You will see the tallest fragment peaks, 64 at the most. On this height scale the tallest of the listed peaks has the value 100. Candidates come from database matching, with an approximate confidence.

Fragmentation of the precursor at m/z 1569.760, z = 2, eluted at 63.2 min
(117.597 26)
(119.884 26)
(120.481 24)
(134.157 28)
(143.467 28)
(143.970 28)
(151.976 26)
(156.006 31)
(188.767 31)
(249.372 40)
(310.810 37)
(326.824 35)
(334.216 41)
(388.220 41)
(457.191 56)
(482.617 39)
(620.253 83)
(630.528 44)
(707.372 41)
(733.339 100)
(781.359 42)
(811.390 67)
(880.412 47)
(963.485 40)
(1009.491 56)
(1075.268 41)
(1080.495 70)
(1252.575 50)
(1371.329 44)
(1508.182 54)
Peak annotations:
* 388.220 = y4
* 811.390 = y8
* 1009.491 = y10 +PT
* 1252.575 = y12 +NE
* 457.191 = b4
* 620.253 = b5 +Y
* 733.339 = b6 +L
* 880.412 = b7 +F
Possible identities:
- [Delta:H(2)C(2)]-VSEDYLFSQITTYTLVNEPTPNPDPSGK - 40%
- another sequence or form - 60%
Neutral mass: 3137.505 Da

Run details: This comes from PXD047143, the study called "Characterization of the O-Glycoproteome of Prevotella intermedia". The biological material was derived from Prevotella intermedia ATCC 25611 = DSM 20706. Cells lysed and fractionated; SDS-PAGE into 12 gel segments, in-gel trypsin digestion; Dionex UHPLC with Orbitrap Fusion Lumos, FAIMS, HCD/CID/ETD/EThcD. Conditions of this sample: strain: ATCC 25611. The protease here was trypsin. Data acquired on Orbitrap Fusion Lumos.